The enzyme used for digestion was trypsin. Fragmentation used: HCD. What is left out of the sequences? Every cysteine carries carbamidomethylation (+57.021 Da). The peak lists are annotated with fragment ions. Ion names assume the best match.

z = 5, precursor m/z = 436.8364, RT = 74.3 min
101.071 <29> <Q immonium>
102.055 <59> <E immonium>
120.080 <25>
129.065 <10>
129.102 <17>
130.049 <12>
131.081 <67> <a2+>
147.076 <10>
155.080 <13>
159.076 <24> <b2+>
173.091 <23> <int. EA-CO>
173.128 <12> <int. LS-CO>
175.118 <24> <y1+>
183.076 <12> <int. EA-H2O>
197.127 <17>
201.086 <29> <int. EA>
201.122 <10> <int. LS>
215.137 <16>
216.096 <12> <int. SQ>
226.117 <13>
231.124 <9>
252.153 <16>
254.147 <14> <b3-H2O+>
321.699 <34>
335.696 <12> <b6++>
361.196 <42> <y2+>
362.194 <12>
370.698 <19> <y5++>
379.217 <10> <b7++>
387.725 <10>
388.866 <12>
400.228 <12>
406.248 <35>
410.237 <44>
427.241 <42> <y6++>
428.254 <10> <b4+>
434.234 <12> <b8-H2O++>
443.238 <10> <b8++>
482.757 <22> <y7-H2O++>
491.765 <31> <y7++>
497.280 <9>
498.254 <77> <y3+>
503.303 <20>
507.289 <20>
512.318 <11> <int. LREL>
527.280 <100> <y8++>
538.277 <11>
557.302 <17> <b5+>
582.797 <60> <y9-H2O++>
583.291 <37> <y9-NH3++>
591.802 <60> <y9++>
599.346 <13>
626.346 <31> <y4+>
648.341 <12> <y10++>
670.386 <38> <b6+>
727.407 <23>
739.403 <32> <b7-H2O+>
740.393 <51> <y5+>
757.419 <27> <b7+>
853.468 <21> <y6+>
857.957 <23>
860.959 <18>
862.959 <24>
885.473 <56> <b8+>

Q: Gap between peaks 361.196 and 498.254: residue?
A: Delta = 137.058; match: histidine (H) (residue mass 137.059).

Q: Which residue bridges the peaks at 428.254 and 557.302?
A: Here the gap is 129.048, a match for glutamate (E) with its residue mass of 129.043.

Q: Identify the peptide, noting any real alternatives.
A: SALRELSQIEAELNKHWR - 0.99

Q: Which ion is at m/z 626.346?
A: Assignment for m/z 626.346: y4+, i.e. the last 4 residues (KHWR), charge 1+.